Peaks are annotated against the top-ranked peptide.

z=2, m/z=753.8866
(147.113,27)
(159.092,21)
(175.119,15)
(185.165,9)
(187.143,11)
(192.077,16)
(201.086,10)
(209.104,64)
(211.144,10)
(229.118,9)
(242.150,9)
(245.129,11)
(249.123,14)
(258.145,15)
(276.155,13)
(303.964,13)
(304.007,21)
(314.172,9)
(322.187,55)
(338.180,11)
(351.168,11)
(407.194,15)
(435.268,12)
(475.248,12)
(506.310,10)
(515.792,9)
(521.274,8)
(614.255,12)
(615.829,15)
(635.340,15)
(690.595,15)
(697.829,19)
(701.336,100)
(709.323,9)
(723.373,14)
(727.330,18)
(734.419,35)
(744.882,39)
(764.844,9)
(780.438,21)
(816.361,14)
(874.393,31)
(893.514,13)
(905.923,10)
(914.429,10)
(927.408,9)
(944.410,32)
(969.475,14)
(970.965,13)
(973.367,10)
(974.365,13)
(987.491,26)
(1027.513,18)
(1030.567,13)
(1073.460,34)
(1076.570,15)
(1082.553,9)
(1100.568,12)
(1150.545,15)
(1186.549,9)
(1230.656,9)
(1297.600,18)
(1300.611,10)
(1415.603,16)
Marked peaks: {"744.882": "parent-18^2+", "874.393": "b7", "147.113": "y1", "987.491": "b8", "780.438": "y6", "727.330": "b6", "615.829": "y10^2+", "258.145": "y2-18", "407.194": "y3", "969.475": "b8-18", "249.123": "a2", "893.514": "y7", "1030.567": "y8", "276.155": "y2", "614.255": "b5", "1100.568": "b9", "515.792": "y8^2+", "1230.656": "y10", "1082.553": "b9-18", "709.323": "b6-18"}
Peptide call: EFAEHIFLLMEK
How sure: 99%
Modifications: none | Elemental formula: C71H107N15O19S | Calculated mass: 1505.7588 Da | Cleavages seen: 9 of 11 | Observed mass: 1505.759 Da | Order not fixed by the main ion series: E1-F2, A3-E4
Probable co-eluting peptide: AHLLAEVIDNLEQDPEHYR/3 at m/z 754.71, with y1 175.119, b2 209.104, b3 322.187, y2 338.180, b4 435.268, b5 506.310, y5 701.336, b7 734.419, y6 816.361, y8 1073.460, b10 1076.570, y9 1186.549

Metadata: The sample under study is from Bos taurus. Experimental condition: material: testes parenchyma. The proteins had been digested by trypsin. Data were collected with HCD fragmentation on Q Exactive.